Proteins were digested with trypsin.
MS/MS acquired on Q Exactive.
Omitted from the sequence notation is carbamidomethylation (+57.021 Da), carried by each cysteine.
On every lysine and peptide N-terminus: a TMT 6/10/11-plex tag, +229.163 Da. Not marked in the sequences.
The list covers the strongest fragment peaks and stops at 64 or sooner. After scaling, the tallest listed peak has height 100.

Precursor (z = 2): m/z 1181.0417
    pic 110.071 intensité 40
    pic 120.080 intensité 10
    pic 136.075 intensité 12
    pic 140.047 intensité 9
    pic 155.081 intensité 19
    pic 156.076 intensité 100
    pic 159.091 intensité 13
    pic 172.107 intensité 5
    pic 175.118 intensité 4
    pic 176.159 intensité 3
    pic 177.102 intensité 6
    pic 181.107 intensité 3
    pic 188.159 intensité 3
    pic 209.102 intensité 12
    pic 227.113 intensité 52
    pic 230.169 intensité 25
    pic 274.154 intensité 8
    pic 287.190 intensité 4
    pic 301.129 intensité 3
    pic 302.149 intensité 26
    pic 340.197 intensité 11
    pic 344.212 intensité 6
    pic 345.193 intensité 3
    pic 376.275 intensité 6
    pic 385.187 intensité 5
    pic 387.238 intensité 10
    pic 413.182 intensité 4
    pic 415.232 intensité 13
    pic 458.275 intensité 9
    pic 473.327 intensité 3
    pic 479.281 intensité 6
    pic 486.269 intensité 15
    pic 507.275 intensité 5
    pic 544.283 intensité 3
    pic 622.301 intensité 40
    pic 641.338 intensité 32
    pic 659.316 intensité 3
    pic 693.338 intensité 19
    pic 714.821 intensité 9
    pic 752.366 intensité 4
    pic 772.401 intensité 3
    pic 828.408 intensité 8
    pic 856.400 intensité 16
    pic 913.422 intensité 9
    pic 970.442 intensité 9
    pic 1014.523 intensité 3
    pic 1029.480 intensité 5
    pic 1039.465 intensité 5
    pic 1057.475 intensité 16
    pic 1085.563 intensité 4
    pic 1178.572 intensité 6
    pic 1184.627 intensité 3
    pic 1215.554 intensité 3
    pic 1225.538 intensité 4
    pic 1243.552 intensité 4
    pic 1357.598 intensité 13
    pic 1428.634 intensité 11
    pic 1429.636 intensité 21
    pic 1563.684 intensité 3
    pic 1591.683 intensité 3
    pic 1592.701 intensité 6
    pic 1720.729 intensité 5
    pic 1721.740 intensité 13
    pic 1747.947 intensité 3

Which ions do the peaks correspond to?
m/z 110.071: imm H
m/z 120.080: imm F
m/z 136.075: imm Y
m/z 155.081: PG internal
m/z 156.076: y1
m/z 159.091: imm W
m/z 209.102: y2-H2O
m/z 227.113: y2
m/z 230.169: cleaved tag
m/z 287.190: b1
m/z 301.129: WN internal
m/z 302.149: PGF internal
m/z 340.197: y3
m/z 344.212: b2
m/z 415.232: PGFL internal
m/z 479.281: a3
m/z 486.269: PGFLA internal
m/z 507.275: b3
m/z 544.283: y5
m/z 622.301: b4
m/z 641.338: y6
m/z 693.338: b5
m/z 752.366: y7-H2O
m/z 828.408: a6
m/z 856.400: b6
m/z 913.422: b7
m/z 970.442: b8
m/z 1029.480: a9
m/z 1039.465: b9-H2O
m/z 1057.475: b9
m/z 1215.554: a10
m/z 1225.538: b10-H2O
m/z 1243.552: b10
m/z 1357.598: b11
m/z 1428.634: b12
m/z 1591.683: b13
m/z 1720.729: b14

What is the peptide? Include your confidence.
  GGYDAYGGSWNAYEPGFLAH: firm, 99%

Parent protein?
Eukaryotic translation initiation factor 3 subunit E (v1g163572, A7RWP6), residues 429 to 448.

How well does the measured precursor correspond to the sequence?
The mass error is -0.5 ppm, as the calculated m/z is 1181.0423.